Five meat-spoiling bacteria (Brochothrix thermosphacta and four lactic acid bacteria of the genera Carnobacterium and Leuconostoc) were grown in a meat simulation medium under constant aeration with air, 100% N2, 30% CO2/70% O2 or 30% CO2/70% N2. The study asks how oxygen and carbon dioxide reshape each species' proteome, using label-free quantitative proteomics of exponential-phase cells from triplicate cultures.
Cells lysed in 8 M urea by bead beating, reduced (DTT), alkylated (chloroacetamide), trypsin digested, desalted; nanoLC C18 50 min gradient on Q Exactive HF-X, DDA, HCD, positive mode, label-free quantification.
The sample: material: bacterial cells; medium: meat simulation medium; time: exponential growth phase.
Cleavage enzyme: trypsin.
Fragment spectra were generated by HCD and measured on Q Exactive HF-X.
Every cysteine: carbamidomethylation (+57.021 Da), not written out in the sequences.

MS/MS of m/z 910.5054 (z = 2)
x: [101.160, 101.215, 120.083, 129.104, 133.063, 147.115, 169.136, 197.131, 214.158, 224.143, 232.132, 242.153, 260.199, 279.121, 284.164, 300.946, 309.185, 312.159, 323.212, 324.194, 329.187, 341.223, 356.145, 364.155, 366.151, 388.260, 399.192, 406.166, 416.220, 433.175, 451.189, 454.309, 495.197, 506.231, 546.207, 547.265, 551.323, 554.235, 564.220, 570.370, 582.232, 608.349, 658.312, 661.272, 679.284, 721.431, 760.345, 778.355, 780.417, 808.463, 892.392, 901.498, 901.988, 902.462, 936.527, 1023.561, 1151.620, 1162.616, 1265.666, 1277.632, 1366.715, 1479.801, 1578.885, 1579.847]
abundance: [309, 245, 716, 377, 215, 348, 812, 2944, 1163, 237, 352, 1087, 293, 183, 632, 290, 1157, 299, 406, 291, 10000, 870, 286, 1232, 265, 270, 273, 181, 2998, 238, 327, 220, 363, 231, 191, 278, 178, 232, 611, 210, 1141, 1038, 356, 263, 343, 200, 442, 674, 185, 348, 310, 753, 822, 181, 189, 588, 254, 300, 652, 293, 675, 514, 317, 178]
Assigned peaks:
147.115 → y(1)
260.199 → y(2)
388.260 → y(3)
551.323 → y(4)
608.349 → y(5)
721.431 → y(6)
808.463 → y(7)
936.527 → y(8)
1023.561 → y(9)
1151.620 → y(10)
1265.666 → y(11)
1366.715 → y(12)
1479.801 → y(13)
242.153 → b(2)
341.223 → b(3)
454.309 → b(4)
129.104 → y(1)-18
224.143 → b(2)-18
323.212 → b(3)-18
324.194 → b(3)-17
214.158 → a(2)
901.498 → p-18(2+)
329.187 → internal LTN
416.220 → internal SQSI
Candidate: QIVLTNQSQSIGYQIK
Posterior probability: 90%
Runners-up: none
Modified residues: none; Molecular formula: C80H134N22O26; Calculated monoisotopic mass: 1818.9840 Da; Error: +6.7 ppm; Backbone bonds with an ion: 14 of 15; Taxon: Brochothrix thermosphacta; Residues the ladder does not order: Q1-I2